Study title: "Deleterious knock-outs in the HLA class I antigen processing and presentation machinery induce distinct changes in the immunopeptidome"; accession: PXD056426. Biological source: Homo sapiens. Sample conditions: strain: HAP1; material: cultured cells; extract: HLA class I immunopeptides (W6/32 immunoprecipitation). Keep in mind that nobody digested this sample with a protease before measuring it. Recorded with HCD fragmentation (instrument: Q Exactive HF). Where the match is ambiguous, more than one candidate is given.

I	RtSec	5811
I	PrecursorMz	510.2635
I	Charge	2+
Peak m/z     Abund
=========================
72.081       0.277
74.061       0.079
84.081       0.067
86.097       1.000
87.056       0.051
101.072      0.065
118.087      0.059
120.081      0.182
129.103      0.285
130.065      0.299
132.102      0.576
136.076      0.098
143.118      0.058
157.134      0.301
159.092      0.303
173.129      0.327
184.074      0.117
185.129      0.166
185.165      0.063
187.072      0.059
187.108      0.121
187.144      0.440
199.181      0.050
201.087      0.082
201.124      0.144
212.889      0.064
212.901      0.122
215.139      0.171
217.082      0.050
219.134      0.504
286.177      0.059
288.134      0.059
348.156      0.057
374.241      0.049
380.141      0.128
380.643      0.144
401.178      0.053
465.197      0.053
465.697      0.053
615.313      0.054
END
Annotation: y1+ +L (132.102), y2+ +S (219.134), b2+ +TL (215.139), b3+ +A (286.177), b6+ +NNT (615.313), y2-H2O+ (201.124), a1+ (74.061), a2+ (187.144), LA-CO internal (157.134), LA internal (185.129), TW internal (288.134), ANNT internal (401.178), L/I immonium (86.097), N immonium (87.056), W immonium (159.092)
Shortlist:
1) TLANNTWSL - 0.99
Formula: C45H70N12O15
Precursor mass error: +4.0 ppm
Share of listed intensity explained: 57%
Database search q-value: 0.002
Protein: Protein virilizer homolog (VIRMA, Q69YN4)
Measured neutral mass: 1018.512 Da